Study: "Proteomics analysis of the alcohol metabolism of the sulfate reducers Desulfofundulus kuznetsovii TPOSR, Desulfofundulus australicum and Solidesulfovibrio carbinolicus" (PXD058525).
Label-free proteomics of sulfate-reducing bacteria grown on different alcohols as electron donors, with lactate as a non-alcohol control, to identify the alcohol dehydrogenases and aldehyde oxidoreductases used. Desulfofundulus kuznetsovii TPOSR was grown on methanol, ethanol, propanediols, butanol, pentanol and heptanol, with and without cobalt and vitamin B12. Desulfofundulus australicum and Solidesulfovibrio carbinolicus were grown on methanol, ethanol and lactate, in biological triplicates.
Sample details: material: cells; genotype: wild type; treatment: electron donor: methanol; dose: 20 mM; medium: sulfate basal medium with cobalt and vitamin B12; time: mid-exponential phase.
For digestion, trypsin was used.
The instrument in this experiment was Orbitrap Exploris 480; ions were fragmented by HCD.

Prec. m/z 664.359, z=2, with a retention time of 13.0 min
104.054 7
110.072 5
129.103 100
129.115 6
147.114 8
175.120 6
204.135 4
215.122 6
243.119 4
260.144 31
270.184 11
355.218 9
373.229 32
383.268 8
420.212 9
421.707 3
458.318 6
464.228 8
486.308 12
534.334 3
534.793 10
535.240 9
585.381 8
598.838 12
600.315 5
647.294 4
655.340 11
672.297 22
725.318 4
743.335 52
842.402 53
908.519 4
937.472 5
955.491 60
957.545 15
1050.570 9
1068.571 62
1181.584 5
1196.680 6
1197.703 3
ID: MKILVAHDGSEK (confidence 99%)
Modifications: none; Theoretical neutral mass: 1326.6966 Da; Intensity explained: 85%; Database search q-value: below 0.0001; Order taken from the database: G9-E11
Matched peaks:
104.054 7 imm M
110.072 5 imm H
129.103 100 y1-H2O
129.115 6 unknown
147.114 8 y1
175.120 6 unknown
204.135 4 unknown
215.122 6 unknown
243.119 4 b2-NH3
260.144 31 b2
270.184 11 unknown
355.218 9 b3-H2O
373.229 32 b3
383.268 8 unknown
420.212 9 y4
421.707 3 y8^2+
458.318 6 a4
464.228 8 unknown
486.308 12 b4
534.334 3 unknown
534.793 10 y10^2+
535.240 9 y5
585.381 8 b5
598.838 12 y11^2+
600.315 5 unknown
647.294 4 unknown
655.340 11 unknown
672.297 22 y6
725.318 4 y7-H2O
743.335 52 y7
842.402 53 y8
908.519 4 b8
937.472 5 y9-H2O
955.491 60 y9
957.545 15 unknown
1050.570 9 y10-H2O
1068.571 62 y10
1181.584 5 unknown
1196.680 6 y11
1197.703 3 unknown